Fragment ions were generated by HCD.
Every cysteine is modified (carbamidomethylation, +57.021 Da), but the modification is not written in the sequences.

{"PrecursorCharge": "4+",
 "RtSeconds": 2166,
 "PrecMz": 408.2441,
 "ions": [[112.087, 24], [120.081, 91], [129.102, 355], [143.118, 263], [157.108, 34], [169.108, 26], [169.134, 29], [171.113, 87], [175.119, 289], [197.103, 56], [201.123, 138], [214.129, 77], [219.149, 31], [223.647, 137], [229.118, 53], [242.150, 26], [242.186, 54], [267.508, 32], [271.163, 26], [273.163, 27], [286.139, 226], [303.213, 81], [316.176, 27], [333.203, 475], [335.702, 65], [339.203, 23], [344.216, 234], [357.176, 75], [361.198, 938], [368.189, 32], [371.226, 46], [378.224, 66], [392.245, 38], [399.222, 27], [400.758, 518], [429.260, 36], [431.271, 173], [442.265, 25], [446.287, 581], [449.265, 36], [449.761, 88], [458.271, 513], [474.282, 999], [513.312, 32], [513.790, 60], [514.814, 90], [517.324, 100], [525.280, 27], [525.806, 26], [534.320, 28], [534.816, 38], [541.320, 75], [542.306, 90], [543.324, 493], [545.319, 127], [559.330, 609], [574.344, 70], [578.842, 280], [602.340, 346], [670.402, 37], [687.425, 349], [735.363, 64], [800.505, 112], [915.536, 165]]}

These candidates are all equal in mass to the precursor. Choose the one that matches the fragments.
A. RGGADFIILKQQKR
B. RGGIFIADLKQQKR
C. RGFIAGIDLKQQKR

Candidate C: RGFIAGIDLKQQKR. b and y ions matched to peaks: 10 for A, 12 for B and 20 for C.

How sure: 0.99
Ions assigned: 175.119 [y1 +R], 303.213 [y2 +K], 431.271 [y3 +Q], 559.330 [y4 +Q], 687.425 [y5 +K], 344.216 [y5^2+], 800.505 [y6 +L], 400.758 [y6^2+], 267.508 [y6^3+], 915.536 [y7 +D], 458.271 [y7^2+], 514.814 [y8^2+ +I], 543.324 [y9^2+ +G], 578.842 [y10^2+ +A], 214.129 [b2 +RG], 361.198 [b3 +F], 474.282 [b4 +I], 545.319 [b5 +A], 273.163 [b5^2+], 602.340 [b6 +G], 157.108 [y1-H2O], 541.320 [y4-H2O], 542.306 [y4-NH3], 670.402 [y5-NH3], 335.702 [y5-NH3^2+], 392.245 [y6-NH3^2+], 449.265 [y7-H2O^2+], 449.761 [y7-NH3^2+], 534.320 [y9-H2O^2+], 534.816 [y9-NH3^2+], 197.103 [b2-NH3], 333.203 [a3], 446.287 [a4], 517.324 [a5], 574.344 [a6], 143.118 [internal GI-CO], 171.113 [internal GI], 201.123 [internal ID-CO], 229.118 [internal ID], 242.150 [internal IAG], 242.186 [internal LK], 286.139 [internal GID], 357.176 [internal AGID], 399.222 [internal GIDL], 513.312 [internal KQQK], 112.087 [immonium R-NH3], 120.081 [immonium F]